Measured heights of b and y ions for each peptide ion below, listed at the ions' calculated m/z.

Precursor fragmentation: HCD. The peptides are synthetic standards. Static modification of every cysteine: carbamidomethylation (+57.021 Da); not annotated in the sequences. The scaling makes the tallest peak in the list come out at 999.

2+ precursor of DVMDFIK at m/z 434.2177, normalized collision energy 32
147.113 246 y1
215.103 231 b2
260.197 266 y2
327.170 9 y5(2+)
346.143 15 b3
376.704 3 y6(2+)
407.265 274 y3
461.170 8 b4
522.292 267 y4
653.333 999 y5
752.401 9 y6

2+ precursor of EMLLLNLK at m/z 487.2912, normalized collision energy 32
147.113 111 y1
260.197 212 y2
261.090 169 b2
300.708 22 y5(2+)
357.250 12 y6(2+)
374.174 30 b3
374.240 372 y3
487.324 999 y4
600.408 736 y5
713.492 537 y6
714.385 6 b6
844.532 33 y7

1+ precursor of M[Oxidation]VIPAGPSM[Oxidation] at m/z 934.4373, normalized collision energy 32
166.053 129 y1
247.111 132 b2
253.085 41 y2
350.138 224 y3
360.195 278 b3
407.159 308 y4
457.248 11 b4
478.197 54 y5
575.249 999 y6
585.307 16 b6
688.333 68 y7

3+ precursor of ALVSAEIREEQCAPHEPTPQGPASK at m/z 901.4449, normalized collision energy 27
147.113 123 y1
185.128 201 b2
234.145 154 y2
284.197 60 b3
402.235 137 y4
459.256 205 y5
571.309 36 b6
574.788 44 y11(2+)
613.822 32 b11(2+)
623.315 450 y12(2+)
658.833 70 y13(2+)
684.367 263 y7
802.878 63 y15(2+)
840.494 50 b8
846.412 348 b15(2+)
882.468 999 y9
910.933 845 b16(2+)
959.460 43 b17(2+)
1009.971 162 y18(2+)
1009.984 162 b18(2+)
1011.511 221 y10
1066.513 60 y19(2+)
1098.579 102 b10
1122.539 274 b20(2+)
1131.034 68 y20(2+)
1148.569 92 y11
1151.050 220 b21(2+)
1166.553 69 y21(2+)
1210.069 255 y22(2+)
1226.638 62 b11
1235.095 92 b23(2+)
1245.622 247 y12
1259.603 100 y23(2+)
1278.611 103 b24(2+)
1386.668 47 b12
1457.705 436 b13

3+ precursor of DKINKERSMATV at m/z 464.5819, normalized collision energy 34
118.086 985 y1
219.134 468 y2
244.129 434 b2
357.213 255 b3
364.701 10 b6(2+)
442.751 32 b7(2+)
461.245 15 y8(2+)
471.256 52 b4
486.267 67 b8(2+)
518.266 29 y9(2+)
551.787 363 b9(2+)
574.808 44 y10(2+)
587.306 999 b10(2+)
599.351 20 b5
637.830 584 b11(2+)
664.345 23 y6
728.394 11 b6
793.387 19 y7
1102.567 11 b9
1173.604 11 b10

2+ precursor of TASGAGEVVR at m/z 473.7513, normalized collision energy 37
173.092 489 b2
175.119 921 y1
274.187 76 y2
344.193 47 y7(2+)
373.256 139 y3
559.320 472 y5
630.357 201 y6
687.378 348 y7
774.410 999 y8
845.448 57 y9

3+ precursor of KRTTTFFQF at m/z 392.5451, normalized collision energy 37
166.086 999 y1
294.677 80 b5(2+)
368.211 38 b6(2+)
487.299 88 b4
588.346 150 b5
735.415 512 b6
882.483 50 b7

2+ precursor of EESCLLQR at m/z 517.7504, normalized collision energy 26
175.119 322 y1
259.092 194 b2
265.176 1 y4(2+)
303.178 714 y2
345.192 144 y5(2+)
346.124 16 b3
388.708 245 y6(2+)
416.262 999 y3
453.229 9 y7(2+)
506.155 10 b4
529.346 683 y4
619.239 13 b5
689.376 256 y5
732.323 7 b6
776.408 716 y6
860.382 2 b7
905.451 27 y7

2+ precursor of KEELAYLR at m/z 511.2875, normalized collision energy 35
175.119 342 y1
258.145 91 b2
261.655 2 y4(2+)
288.203 71 y2
318.197 3 y5(2+)
387.187 54 b3
451.266 160 y3
500.271 25 b4
522.303 407 y4
571.309 23 b5
635.388 394 y5
734.372 22 b6
764.430 794 y6
847.456 8 b7
893.473 999 y7

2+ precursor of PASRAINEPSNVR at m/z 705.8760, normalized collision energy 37
169.097 248 b2
175.119 662 y1
256.129 54 b3
274.187 111 y2
412.230 235 b4
420.222 121 b8(2+)
468.749 96 b9(2+)
569.286 68 b11(2+)
572.315 999 y5
596.352 86 b6
621.831 91 y11(2+)
701.358 137 y6
710.394 146 b7
815.401 395 y7
839.437 696 b8
928.485 229 y8
999.522 493 y9
1137.565 200 b11
1236.633 127 b12

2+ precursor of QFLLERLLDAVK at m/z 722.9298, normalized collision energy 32
147.113 832 y1
246.181 316 y2
276.134 300 b2
317.218 685 y3
389.218 219 b3
407.761 12 y7(2+)
432.245 157 y4
450.769 15 b7(2+)
502.302 16 b4
528.824 16 y9(2+)
545.329 61 y5
564.824 210 b9(2+)
585.366 84 y10(2+)
600.343 155 b10(2+)
631.345 15 b5
649.877 38 b11(2+)
658.413 14 y6
658.900 115 y11(2+)
787.446 52 b6
814.515 93 y7
900.530 66 b7
943.557 169 y8
1013.614 138 b8
1056.641 309 y9
1128.641 999 b9
1169.725 416 y10
1199.678 673 b10
1298.747 573 b11
1316.794 106 y11

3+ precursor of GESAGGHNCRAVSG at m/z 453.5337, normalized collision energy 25
163.071 49 y2
187.071 200 b2
262.140 5 y3
274.103 25 b3
345.140 2 b4
382.179 13 y7(2+)
450.709 49 y8(2+)
479.220 33 y9(2+)
489.278 9 y5
507.730 284 y10(2+)
543.249 214 y11(2+)
586.765 999 y12(2+)
642.281 45 b13(2+)
649.309 29 y6
763.352 58 y7
900.410 8 y8
1014.453 17 y10

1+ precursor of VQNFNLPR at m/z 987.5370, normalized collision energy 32
175.119 136 y1
228.134 145 b2
272.172 512 y2
342.177 168 b3
385.256 136 y3
489.246 254 b4
603.289 261 b5
716.373 999 b6